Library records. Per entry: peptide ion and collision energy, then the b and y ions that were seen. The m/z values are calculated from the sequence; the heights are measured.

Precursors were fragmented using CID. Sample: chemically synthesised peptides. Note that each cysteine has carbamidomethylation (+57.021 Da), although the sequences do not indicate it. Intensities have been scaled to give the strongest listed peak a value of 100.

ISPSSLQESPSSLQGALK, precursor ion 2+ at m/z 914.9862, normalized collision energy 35
814.928 -> 100 "y16++"
1113.542 -> 32 "b11+"
900.515 -> 31 "y9+"
987.547 -> 27 "y10+"
1244.648 -> 19 "y12+"
1116.589 -> 18 "y11+"
842.425 -> 14 "b8+"
1026.510 -> 13 "b10+"
858.444 -> 9 "y17++"
713.383 -> 6 "b7+"
929.457 -> 5 "b9+"
1357.732 -> 5 "y13+"
585.324 -> 5 "b6+"
716.430 -> 4 "y7+"
1444.764 -> 4 "y14+"
1441.717 -> 3 "b14+"
385.208 -> 3 "b4+"
1682.859 -> 3 "b17+"
388.255 -> 3 "y4+"
803.462 -> 2 "y8+"
516.314 -> 2 "y5+"
472.240 -> 2 "b5+"
1569.776 -> 2 "b16+"
722.886 -> 2 "y14++"
766.402 -> 1 "y15++"
1313.658 -> 1 "b13+"
622.828 -> 1 "y12++"
331.234 -> 1 "y3+"
494.277 -> 1 "y10++"
1200.574 -> 1 "b12+"
1628.849 -> 1 "y16+"
629.398 -> 1 "y6+"
298.176 -> 1 "b3+"
1498.738 -> 1 "b15+"

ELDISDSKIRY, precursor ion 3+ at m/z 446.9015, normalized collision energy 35
434.730 -> 100 "y7++"
548.785 -> 21 "y9++"
491.272 -> 14 "y8++"
391.214 -> 8 "y6++"
333.700 -> 6 "y5++"
451.266 -> 3 "y3+"
226.137 -> 1 "y3++"
673.304 -> 1 "b6+"
243.134 -> 1 "b2+"
338.182 -> 1 "y2+"
290.184 -> 1 "y4++"
182.081 -> 1 "y1+"
605.327 -> 1 "y10++"
666.393 -> 1 "y5+"
358.161 -> 1 "b3+"
579.312 -> 1 "b10++"
579.361 -> 1 "y4+"
501.261 -> 1 "b9++"
471.245 -> 1 "b4+"
444.719 -> 1 "b8++"
868.452 -> 1 "y7+"

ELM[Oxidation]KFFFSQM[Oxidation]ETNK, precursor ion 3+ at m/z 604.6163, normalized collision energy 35
500.724 -> 100 "y8++"
853.372 -> 88 "y7+"
427.190 -> 78 "y7++"
638.281 -> 77 "y5+"
647.792 -> 64 "y10++"
711.840 -> 60 "y11++"
785.357 -> 52 "y12++"
766.340 -> 47 "y6+"
491.246 -> 45 "y4+"
383.674 -> 36 "y6++"
574.258 -> 32 "y9++"
1000.440 -> 30 "y8+"
362.203 -> 19 "y3+"
261.156 -> 14 "y2+"
776.347 -> 10 "b12++"
480.238 -> 9 "b7++"
661.301 -> 8 "b10++"
959.470 -> 8 "b7+"
812.401 -> 8 "b6+"
319.644 -> 7 "y5++"
518.264 -> 5 "b4+"
725.823 -> 4 "b11++"
243.134 -> 3 "b2+"
665.333 -> 3 "b5+"
390.169 -> 2 "b3+"
1046.502 -> 2 "b8+"
406.704 -> 2 "b6++"
841.899 -> 1 "y13++"
246.127 -> 1 "y4++"
1147.509 -> 1 "y9+"
333.170 -> 1 "b5++"
1174.560 -> 1 "b9+"
1294.577 -> 1 "y10+"
1321.596 -> 1 "b10+"

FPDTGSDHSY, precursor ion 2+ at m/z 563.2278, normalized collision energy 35
489.694 -> 100 "y9++"
472.691 -> 51 "b9++"
881.327 -> 35 "y8+"
857.342 -> 22 "b8+"
429.175 -> 19 "b8++"
665.253 -> 18 "y6+"
766.300 -> 17 "y7+"
269.113 -> 16 "y2+"
360.155 -> 12 "b3+"
978.380 -> 11 "y9+"
245.128 -> 11 "b2+"
720.284 -> 8 "b7+"
461.203 -> 7 "b4+"
406.172 -> 6 "y3+"
182.081 -> 5 "y1+"
441.167 -> 5 "y8++"
608.231 -> 4 "y5+"
944.374 -> 3 "b9+"
521.199 -> 3 "y4+"
518.225 -> 2 "b5+"
605.257 -> 1 "b6+"
383.654 -> 1 "y7++"
333.130 -> 1 "y6++"

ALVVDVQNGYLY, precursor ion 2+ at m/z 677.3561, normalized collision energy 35
597.361 -> 100 "b6+"
725.419 -> 70 "b7+"
1172.631 -> 46 "b11+"
383.265 -> 46 "b4+"
295.165 -> 37 "y2+"
1059.547 -> 36 "b10+"
498.292 -> 29 "b5+"
284.197 -> 24 "b3+"
757.352 -> 23 "y6+"
629.293 -> 20 "y5+"
971.447 -> 15 "y8+"
515.250 -> 14 "y4+"
458.229 -> 13 "y3+"
839.462 -> 12 "b8+"
856.420 -> 9 "y7+"
896.484 -> 6 "b9+"
1070.515 -> 5 "y9+"
1169.584 -> 3 "y10+"